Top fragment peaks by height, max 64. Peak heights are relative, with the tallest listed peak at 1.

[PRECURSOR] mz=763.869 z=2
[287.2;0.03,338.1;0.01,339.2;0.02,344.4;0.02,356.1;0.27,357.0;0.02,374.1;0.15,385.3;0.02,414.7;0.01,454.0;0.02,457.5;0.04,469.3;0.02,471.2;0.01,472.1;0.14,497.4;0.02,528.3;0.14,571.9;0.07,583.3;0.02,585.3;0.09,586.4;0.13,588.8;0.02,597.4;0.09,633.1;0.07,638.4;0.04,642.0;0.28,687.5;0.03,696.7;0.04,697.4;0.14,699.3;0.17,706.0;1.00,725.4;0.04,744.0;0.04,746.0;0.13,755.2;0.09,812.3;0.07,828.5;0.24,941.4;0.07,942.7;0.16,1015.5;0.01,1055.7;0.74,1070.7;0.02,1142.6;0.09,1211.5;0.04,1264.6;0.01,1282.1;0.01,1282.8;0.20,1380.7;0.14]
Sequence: [+229.1629]-NLEELNISS[+79.9663]AQ
Match confidence: 99%
Mods: a TMT 6/10/11-plex tag on the N-terminus and phosphorylation on S9
Monoisotopic mass: 1525.7228 Da
Explained intensity: 49%
Backbone bonds with an ion: 9 of 10
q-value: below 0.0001
Order not shown by the fragments: S9-A10
Interpreted peaks: 287.2 y3-H3PO4 | 344.4 b1 | 374.1 y4-H3PO4 | 457.5 b2 | 472.1 y4 | 585.3 y5 | 586.4 b3 | 687.5 a4 | 697.4 b4-H2O | 699.3 y6 | 755.2 parent-H2O++ | 812.3 y7 | 828.5 b5 | 941.4 y8 | 1055.7 b7 | 1142.6 b8 | 1282.8 b10-H3PO4 | 1380.7 b10

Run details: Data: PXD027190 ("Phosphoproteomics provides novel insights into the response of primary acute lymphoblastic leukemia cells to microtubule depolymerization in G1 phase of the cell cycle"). Material from Homo sapiens was analysed. Sample conditions: strain: ALL-5 primary acute lymphoblastic leukemia cells; material: cells (G1 phase, elutriated); health: acute lymphoblastic leukemia; medium: Iscove's Modified Dulbecco's Medium with supplements; extract: phosphopeptide enriched (TiO2 and Fe-NTA). Proteins were digested with trypsin. Instrument of acquisition: Orbitrap Fusion Lumos. Low-resolution MS/MS; allow 0.5 m/z on fragment masses.